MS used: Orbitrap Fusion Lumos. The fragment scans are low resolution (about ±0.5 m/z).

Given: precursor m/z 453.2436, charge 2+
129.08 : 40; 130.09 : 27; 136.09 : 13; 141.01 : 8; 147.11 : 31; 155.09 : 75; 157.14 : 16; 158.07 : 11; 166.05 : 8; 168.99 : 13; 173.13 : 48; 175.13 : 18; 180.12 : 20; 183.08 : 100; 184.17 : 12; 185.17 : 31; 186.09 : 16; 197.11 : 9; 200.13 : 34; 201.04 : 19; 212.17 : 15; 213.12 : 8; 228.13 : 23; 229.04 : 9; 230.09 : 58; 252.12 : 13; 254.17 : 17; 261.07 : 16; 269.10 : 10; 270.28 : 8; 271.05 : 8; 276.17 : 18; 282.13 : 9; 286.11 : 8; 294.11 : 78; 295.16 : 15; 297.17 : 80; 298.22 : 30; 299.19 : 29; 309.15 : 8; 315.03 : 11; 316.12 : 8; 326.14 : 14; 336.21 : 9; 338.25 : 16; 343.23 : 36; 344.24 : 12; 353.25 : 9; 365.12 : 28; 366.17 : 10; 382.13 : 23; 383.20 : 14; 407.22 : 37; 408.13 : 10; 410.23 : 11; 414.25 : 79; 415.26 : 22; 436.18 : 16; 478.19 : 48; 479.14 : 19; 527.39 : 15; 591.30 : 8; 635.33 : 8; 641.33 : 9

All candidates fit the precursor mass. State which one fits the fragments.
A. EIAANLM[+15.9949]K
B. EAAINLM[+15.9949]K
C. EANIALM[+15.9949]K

C
The b and y ion matches total 4 for A, 6 for B and 8 for C.

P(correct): 0.99
Fragment matches:
- b2-H2O+, 183.08
- b3-H2O+, 297.17
- y2+, 294.11
- a2+, 173.13
- y4+, 478.19
- y1-H2O+, 129.08
- y3+, 407.22
- y1+, 147.11
- y4+ 13C, 479.14
- b2+, 201.04
- b3+, 315.03
- y3+ 13C, 408.13
- y6++, 353.25
- y5+, 591.30